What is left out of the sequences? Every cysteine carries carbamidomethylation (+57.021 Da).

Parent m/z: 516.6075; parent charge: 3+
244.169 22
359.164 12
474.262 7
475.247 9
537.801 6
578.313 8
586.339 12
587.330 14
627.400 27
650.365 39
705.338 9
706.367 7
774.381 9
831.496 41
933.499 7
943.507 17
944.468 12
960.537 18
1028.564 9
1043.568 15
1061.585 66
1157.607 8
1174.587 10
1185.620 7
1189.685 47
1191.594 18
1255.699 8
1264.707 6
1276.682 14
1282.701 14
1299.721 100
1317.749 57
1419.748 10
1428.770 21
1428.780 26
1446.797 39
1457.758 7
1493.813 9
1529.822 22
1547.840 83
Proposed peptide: TEQKTEGFNRLPK (confidence 0.99)
Modifications: none
Molecular formula: C67H110N20O22
Precursor error: -6.2 ppm
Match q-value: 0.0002
From protein: Small ribosomal subunit protein uS2c (rps2, P56797)
Protein positions: 123-135
Protein's organism: Arabidopsis thaliana
Observed mass: 1546.801 Da
Interpreted peaks: 244.17 is y2, 627.40 is y5, 831.50 is y7, 960.54 is y8, 1061.59 is y9, 1189.69 is y10, 1317.75 is y11, 1446.80 is y12, 359.16 is b3, 774.38 is b7, 1191.59 is b10, 943.51 is y8-NH3, 586.34 is y10-H2O^2, 650.37 is y11-H2O^2, 1428.77 is y12-H2O, 1547.84 is p, 475.25 is internal GFNR

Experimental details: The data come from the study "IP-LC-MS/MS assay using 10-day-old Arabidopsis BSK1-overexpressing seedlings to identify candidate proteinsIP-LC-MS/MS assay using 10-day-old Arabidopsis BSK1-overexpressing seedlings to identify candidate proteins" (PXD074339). The biological material was derived from Arabidopsis thaliana. Recorded for this sample: material: seedlings; time: 10 days; extract: anti-GFP immunoprecipitation. The sample was digested using trypsin. Acquired on timsTOF Pro with CID.